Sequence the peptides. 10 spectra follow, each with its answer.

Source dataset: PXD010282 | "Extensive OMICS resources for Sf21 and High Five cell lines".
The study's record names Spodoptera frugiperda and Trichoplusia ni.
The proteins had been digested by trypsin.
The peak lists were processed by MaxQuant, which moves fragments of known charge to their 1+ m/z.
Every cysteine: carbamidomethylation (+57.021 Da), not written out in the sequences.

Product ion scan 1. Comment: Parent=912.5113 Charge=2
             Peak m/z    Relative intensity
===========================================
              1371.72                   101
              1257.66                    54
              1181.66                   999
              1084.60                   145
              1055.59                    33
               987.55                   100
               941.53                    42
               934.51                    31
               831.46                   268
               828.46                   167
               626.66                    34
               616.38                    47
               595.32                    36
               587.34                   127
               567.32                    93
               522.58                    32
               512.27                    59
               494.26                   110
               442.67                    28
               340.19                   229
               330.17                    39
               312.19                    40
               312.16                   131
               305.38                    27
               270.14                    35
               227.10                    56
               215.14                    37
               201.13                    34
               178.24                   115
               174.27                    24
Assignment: EISLSLPPGVPFPLETK [90%]
Monoisotopic mass: 1823.0081 Da; Matched intensity: 66%; Measured neutral mass: 1823.008 Da; Residues the ladder does not order: E1-S3, L4-L6, G9-V10, P11-F12, P13-K17
Fragment ions: 201.13 -> int IS | 215.14 -> a2 | 312.16 -> b3-18 | 330.17 -> b3 | 340.19 -> int PLE | 512.27 -> b5-18 | 587.34 -> y5 | 831.46 -> y7 | 987.55 -> y9 | 1084.60 -> y10 | 1181.66 -> y11

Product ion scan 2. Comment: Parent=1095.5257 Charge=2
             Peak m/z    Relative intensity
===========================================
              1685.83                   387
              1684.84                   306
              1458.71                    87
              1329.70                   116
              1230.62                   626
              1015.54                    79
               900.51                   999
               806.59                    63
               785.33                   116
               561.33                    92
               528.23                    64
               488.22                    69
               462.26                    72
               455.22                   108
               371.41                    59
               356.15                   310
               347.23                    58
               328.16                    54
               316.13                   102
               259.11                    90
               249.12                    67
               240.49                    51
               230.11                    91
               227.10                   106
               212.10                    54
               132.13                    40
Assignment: EFGATPEEVSQDPLEVDSLK [90%]
Monoisotopic mass: 2189.0376 Da; Matched intensity: 80%; Measured neutral mass: 2189.037 Da; Residues the ladder does not order: E1-T5, P6-E7, S10-Q11, P13-E15, S18-K20
Fragment ions: 212.10 -> int GAT-18 | 227.10 -> int PE | 230.11 -> int GAT | 249.12 -> a2 | 259.11 -> b2-18 | 316.13 -> b3-18 | 347.23 -> y3 | 356.15 -> int PEE | 455.22 -> int PEEV | 462.26 -> y4 | 488.22 -> b5-18 | 561.33 -> y5 | 900.51 -> y8 | 1015.54 -> y9 | 1230.62 -> y11 | 1329.70 -> y12 | 1458.71 -> y13 | 1684.84 -> y15

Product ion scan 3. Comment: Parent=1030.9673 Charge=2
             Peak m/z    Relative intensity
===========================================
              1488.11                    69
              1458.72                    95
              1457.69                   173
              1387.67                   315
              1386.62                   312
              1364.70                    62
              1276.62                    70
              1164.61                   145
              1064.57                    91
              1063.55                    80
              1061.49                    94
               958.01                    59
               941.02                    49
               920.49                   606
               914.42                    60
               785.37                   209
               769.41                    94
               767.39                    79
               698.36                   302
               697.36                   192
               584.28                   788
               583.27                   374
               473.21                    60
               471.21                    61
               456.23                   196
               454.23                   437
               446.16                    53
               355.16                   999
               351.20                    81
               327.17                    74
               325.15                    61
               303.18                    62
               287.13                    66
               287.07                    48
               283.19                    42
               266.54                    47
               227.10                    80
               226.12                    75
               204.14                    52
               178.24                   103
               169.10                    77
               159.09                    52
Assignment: GSAAWMAPEVFEGSTYTEK [90%]
Monoisotopic mass: 2059.9197 Da; Matched intensity: 9%; Measured neutral mass: 2059.920 Da; Residues the ladder does not order: G1-A4, W5-M6, A7-V10, G13-K19
Fragment ions: 159.09 -> W immonium | 287.13 -> b4 | 785.37 -> y7 | 914.42 -> y8 | 1061.49 -> y9 | 1457.69 -> y13

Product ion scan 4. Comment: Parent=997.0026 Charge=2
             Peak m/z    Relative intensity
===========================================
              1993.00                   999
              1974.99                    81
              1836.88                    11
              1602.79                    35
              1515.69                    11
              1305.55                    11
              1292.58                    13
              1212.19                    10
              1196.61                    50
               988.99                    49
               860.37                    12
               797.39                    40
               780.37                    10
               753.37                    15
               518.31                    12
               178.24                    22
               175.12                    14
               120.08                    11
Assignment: RSFPPPDEYVTWPVFR [90%]
Monoisotopic mass: 1991.9894 Da; Matched intensity: 85%; Measured neutral mass: 1991.991 Da; Residues the ladder does not order: S2-F3, P5-D7, E8-W12, P13-F15
Fragment ions: 120.08 -> F immonium | 175.12 -> y1 | 518.31 -> y4 | 753.37 -> y12^2+ | 780.37 -> b7-17 | 797.39 -> b7 | 1196.61 -> y9 | 1602.79 -> y13 | 1836.88 -> y15 | 1993.00 -> parent

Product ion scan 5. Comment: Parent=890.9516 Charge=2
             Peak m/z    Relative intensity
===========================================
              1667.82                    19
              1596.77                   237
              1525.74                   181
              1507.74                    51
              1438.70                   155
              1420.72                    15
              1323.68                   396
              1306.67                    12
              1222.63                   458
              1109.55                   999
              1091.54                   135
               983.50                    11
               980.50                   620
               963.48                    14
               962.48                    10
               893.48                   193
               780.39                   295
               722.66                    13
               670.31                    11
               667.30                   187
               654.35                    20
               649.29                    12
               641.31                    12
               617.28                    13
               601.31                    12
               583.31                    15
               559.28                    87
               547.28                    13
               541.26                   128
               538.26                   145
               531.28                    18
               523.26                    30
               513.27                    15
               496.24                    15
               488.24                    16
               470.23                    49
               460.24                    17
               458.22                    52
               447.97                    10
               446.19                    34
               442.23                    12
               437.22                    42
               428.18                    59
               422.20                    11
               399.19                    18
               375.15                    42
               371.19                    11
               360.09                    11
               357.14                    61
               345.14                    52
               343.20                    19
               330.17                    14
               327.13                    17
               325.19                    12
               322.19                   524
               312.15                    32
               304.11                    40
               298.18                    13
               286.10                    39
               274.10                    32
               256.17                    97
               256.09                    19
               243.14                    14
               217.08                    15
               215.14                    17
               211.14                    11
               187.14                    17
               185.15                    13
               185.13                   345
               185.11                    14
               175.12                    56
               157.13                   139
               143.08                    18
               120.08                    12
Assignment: IAASDTIESLLETDFR [99%]
Monoisotopic mass: 1779.8891 Da; Matched intensity: 92%; Measured neutral mass: 1779.889 Da; Residues the ladder does not order: none
Fragment ions: 120.08 -> F immonium | 143.08 -> int AA | 157.13 -> a2 | 175.12 -> y1 | 185.13 -> b2 | 187.14 -> int TI-28 | 215.14 -> int TI | 217.08 -> int DT | 243.14 -> int IE | 256.09 -> int ASD-18 | 256.17 -> b3 | 274.10 -> int ASD | 286.10 -> int SDT-18 | 304.11 -> int SDT | 312.15 -> int DTI-18 | 322.19 -> y2 | 325.19 -> b4-18 | 330.17 -> int DTI | 343.20 -> b4 | 345.14 -> int AASD | 375.15 -> int ASDT | 437.22 -> y3 | 458.22 -> b5 | 531.28 -> a6 | 538.26 -> y4 | 541.26 -> b6-18 | 559.28 -> b6 | 649.29 -> y5-18 | 654.35 -> b7-18 | 667.30 -> y5 | 780.39 -> y6 | 893.48 -> y7 | 962.48 -> y8-18 | 963.48 -> y8-17 | 980.50 -> y8 | 983.50 -> b10-18 | 1091.54 -> y9-18 | 1109.55 -> y9 | 1222.63 -> y10 | 1306.67 -> y11-17 | 1323.68 -> y11 | 1438.70 -> y12 | 1507.74 -> y13-18 | 1525.74 -> y13 | 1596.77 -> y14 | 1667.82 -> y15

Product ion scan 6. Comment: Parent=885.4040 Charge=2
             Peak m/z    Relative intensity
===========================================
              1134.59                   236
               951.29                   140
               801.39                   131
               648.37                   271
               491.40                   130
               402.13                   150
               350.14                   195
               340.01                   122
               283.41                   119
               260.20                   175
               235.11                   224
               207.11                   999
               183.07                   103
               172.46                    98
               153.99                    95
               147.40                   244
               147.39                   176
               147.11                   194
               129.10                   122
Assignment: SFDGDNSGNIDKMELK [90%]
Monoisotopic mass: 1768.7938 Da; Matched intensity: 62%; Measured neutral mass: 1768.793 Da; Residues the ladder does not order: S1-F2, G4-N6, S7-D11, K12-E14
Fragment ions: 129.10 -> y1-18 | 147.11 -> y1 | 207.11 -> a2 | 235.11 -> b2 | 260.20 -> y2 | 350.14 -> b3 | 648.37 -> y5 | 1134.59 -> y10

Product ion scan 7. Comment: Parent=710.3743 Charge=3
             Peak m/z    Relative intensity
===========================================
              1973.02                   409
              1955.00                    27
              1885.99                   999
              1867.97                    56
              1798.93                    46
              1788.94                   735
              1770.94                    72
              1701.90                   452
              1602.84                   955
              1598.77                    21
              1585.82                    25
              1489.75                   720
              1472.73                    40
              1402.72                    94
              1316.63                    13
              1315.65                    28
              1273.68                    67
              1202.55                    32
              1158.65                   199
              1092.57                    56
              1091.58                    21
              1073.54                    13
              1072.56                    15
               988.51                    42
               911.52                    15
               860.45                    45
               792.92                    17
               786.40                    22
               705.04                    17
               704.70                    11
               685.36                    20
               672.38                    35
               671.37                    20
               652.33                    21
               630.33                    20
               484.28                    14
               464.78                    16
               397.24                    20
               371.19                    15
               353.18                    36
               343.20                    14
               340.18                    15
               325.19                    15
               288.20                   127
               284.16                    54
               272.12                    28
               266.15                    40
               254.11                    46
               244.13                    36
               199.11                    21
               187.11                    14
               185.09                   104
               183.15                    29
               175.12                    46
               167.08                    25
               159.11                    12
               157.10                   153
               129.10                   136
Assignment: GVSPSVLSEDTELLREELR [99%]
Monoisotopic mass: 2128.1012 Da; Matched intensity: 90%; Measured neutral mass: 2128.101 Da; Residues the ladder does not order: G1-V2, T11-E12, L13-E17
Fragment ions: 129.10 -> a2 | 157.10 -> b2 | 159.11 -> int VS-28 | 167.08 -> int SP-18 | 175.12 -> y1 | 185.09 -> int SP | 187.11 -> int VS | 244.13 -> b3 | 254.11 -> int SPS-18 | 266.15 -> int VSP-18 | 272.12 -> int SPS | 284.16 -> int VSP | 288.20 -> y2 | 371.19 -> int VSPS | 397.24 -> int PSVL | 464.78 -> y7^2+ | 484.28 -> int PSVLS | 685.36 -> y5-17 | 704.70 -> parent-17^3+ | 792.92 -> y13-18^2+ | 1158.65 -> y9 | 1273.68 -> y10 | 1402.72 -> y11 | 1472.73 -> y12-17 | 1489.75 -> y12 | 1585.82 -> y13-17 | 1602.84 -> y13 | 1701.90 -> y14 | 1770.94 -> y15-18 | 1788.94 -> y15 | 1867.97 -> y16-18 | 1885.99 -> y16 | 1955.00 -> b18 | 1973.02 -> y17

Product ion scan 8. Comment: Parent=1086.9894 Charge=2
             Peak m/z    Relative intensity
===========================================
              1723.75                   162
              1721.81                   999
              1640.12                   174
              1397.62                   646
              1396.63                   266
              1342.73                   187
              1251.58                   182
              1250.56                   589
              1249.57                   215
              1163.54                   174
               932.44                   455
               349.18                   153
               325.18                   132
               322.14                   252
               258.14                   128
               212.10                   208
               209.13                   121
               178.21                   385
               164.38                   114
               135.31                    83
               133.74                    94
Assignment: YGTMPNLFSTEPEELDSSR [90%]
Monoisotopic mass: 2171.9681 Da; Matched intensity: 23%; Measured neutral mass: 2171.964 Da; Residues the ladder does not order: Y1-T3, M4-L7, S9-E11, P12-D16, S17-R19
Fragment ions: 322.14 -> b3 | 349.18 -> y3 | 932.44 -> y8 | 1249.57 -> y11 | 1396.63 -> y12

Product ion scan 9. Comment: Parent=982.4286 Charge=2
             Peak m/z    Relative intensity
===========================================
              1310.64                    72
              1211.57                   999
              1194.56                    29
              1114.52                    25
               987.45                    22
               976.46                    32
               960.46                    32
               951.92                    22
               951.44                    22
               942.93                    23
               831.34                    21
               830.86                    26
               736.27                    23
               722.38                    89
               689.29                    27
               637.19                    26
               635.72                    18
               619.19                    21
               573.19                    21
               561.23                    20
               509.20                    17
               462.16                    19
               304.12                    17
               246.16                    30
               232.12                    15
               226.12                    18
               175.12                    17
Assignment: GYDGNM(+15.99)VPYNDAIYEAR [90%]
Monoisotopic mass: 1962.8418 Da; Matched intensity: 78%; Measured neutral mass: 1962.843 Da; Residues the ladder does not order: G1-M6, Y9-D11, A12-E15
Fragment ions: 175.12 -> y1 | 246.16 -> y2 | 561.23 -> int PYNDA | 637.19 -> b6-17 | 689.29 -> b7-64 | 722.38 -> y6 | 736.27 -> b7-17 | 1114.52 -> y9 | 1211.57 -> y10 | 1310.64 -> y11

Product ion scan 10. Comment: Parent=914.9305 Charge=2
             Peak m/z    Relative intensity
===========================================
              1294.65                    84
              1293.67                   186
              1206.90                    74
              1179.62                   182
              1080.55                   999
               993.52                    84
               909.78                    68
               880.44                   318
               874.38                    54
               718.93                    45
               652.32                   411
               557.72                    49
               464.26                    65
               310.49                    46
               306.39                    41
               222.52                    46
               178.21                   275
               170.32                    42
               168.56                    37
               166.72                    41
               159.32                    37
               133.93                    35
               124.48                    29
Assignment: TDDGFNVSIIDGMAAFR [90%]
Monoisotopic mass: 1827.8461 Da; Matched intensity: 69%; Measured neutral mass: 1827.846 Da; Residues the ladder does not order: T1-F5, I10-D11, G12-M13, A14-R17
Fragment ions: 464.26 -> y4 | 652.32 -> y6 | 880.44 -> y8 | 993.52 -> y9 | 1080.55 -> y10 | 1179.62 -> y11 | 1293.67 -> y12